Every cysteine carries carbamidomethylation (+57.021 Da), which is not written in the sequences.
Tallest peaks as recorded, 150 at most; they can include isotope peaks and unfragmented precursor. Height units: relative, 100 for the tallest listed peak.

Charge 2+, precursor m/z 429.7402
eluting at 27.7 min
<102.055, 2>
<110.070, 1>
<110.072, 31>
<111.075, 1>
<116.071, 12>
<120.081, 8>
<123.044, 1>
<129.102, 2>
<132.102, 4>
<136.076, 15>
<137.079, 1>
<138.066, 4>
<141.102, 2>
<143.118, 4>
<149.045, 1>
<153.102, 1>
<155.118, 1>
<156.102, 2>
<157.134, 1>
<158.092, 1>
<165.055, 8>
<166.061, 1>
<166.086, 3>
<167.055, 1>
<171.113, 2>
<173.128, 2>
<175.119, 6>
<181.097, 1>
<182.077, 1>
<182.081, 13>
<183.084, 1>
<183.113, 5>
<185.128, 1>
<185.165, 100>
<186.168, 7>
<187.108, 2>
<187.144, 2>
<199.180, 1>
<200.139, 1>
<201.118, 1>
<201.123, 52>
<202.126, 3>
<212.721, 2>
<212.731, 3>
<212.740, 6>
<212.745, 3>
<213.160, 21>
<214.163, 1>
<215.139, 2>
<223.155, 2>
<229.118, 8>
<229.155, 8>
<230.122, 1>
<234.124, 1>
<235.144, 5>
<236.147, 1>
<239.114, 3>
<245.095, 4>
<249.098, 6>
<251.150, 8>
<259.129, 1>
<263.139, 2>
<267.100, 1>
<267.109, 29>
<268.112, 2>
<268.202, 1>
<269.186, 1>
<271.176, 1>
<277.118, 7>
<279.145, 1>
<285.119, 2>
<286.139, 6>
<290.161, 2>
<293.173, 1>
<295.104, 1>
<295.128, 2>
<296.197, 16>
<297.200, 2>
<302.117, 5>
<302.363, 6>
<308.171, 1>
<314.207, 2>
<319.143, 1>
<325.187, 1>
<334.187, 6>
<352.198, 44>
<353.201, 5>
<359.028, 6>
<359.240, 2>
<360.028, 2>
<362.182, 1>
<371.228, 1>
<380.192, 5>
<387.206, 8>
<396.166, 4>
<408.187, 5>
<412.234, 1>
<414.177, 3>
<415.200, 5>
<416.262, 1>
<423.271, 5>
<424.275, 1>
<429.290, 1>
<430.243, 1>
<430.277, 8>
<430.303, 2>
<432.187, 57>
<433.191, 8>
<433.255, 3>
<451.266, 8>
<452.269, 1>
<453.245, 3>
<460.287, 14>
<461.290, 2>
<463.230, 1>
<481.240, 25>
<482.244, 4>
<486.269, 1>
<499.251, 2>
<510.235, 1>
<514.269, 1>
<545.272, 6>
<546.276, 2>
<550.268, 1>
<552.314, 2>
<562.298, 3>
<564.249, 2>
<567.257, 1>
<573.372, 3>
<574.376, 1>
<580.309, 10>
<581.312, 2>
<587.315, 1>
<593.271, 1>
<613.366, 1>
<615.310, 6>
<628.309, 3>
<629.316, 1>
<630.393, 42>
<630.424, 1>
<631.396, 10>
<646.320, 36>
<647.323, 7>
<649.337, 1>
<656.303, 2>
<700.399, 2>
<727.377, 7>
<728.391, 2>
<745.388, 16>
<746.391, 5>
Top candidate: IVTLHEF (prob. 0.99)
Mods: none
Molecular formula: C41H63N9O11
Precursor error: +1.3 ppm
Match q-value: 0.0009
Neutral mass: 857.466 Da
Termini: one end was not made by the enzyme
Order not shown by the fragments: none
Peak assignments:
- imm E, 102.055
- imm H, 110.072
- imm H 13C, 111.075
- imm F, 120.081
- y1+, 166.086
- a2+, 185.165
- a2+ 13C, 186.168
- b2+, 213.160
- b2+ 13C, 214.163
- y2-H2O+, 277.118
- y2+, 295.128
- b3-H2O+, 296.197
- b3-H2O+ 13C, 297.200
- b3+, 314.207
- internal TLH-H2O, 334.187
- internal TLH, 352.198
- internal TLH 13C, 353.201
- internal LHE-H2O, 362.182
- internal LHE, 380.192
- y3-H2O+, 414.177
- y3+, 432.187
- y3+ 13C, 433.191
- internal VTLH, 451.266
- internal VTLH 13C, 452.269
- internal TLHE, 481.240
- internal TLHE 13C, 482.244
- y4+, 545.272
- y4+ 13C, 546.276
- y5-H2O+, 628.309
- y5-H2O+ 13C, 629.316
- y5+, 646.320
- y5+ 13C, 647.323
- y6-H2O+, 727.377
- y6+, 745.388
- y6+ 13C, 746.391

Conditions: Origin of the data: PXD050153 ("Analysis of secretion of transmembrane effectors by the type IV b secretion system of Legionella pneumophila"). The origin of the sample is Legionella pneumophila. Peptides were generated by digestion with trypsin. Acquired on Q Exactive with HCD.